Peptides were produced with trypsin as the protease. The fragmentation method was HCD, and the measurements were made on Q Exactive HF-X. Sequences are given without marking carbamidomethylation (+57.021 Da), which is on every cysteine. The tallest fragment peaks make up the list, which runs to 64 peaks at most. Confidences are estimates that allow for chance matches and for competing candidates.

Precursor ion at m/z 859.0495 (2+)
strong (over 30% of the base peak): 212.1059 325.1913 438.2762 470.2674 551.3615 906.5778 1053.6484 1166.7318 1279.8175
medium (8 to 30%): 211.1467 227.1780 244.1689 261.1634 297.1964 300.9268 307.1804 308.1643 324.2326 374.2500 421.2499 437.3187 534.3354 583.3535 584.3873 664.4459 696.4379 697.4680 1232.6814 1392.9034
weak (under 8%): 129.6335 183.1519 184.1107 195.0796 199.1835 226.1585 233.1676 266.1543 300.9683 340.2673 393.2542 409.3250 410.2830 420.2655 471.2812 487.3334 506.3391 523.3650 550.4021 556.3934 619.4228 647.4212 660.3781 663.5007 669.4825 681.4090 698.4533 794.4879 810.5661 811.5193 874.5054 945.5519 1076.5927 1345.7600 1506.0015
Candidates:
#1 NPLIILFPIILPEPK (99%)
Molecular formula: C86H141N17O19
Precursor error: +14.8 ppm
Intensity explained: 85%
Order taken from the database: N1-P2, P8-I9, P12-E13, P14-K15
What each peak is: {"y2": 244.1689, "y4": 470.2674, "y5": 583.3535, "y6": 696.4379, "y8": 906.5778, "y9": 1053.6484, "y10": 1166.7318, "y11": 1279.8175, "y12": 1392.9034, "y13": 1506.0015, "b2": 212.1059, "b3": 325.1913, "b4": 438.2762, "b5": 551.3615, "b6": 664.4459, "b7": 811.5193, "y2-H2O": 226.1585, "b2-NH3": 195.0796, "b3-H2O": 307.1804, "b3-NH3": 308.1643, "b4-H2O": 420.2655, "b4-NH3": 421.2499, "b5-NH3": 534.3354, "b6-NH3": 647.4212, "b7-NH3": 794.4879, "a2": 184.1107, "a3": 297.1964, "a4": 410.2830, "a5": 523.3650, "internal PL-CO": 183.1519, "internal LI-CO": 199.1835, "internal PL": 211.1467, "internal LI": 227.1780, "internal PLI": 324.2326, "internal PLII": 437.3187, "internal PLIIL": 550.4021}
Apparently also in the isolation window: LFLLGVMATLNQALSK, charge 2, m/z 860.01; its peaks: b2 261.1634, b3 374.2500, b4 487.3334, y6 660.3781, y8 874.5054, y9 945.5519, y10 1076.5927, y12 1232.6814, y13 1345.7600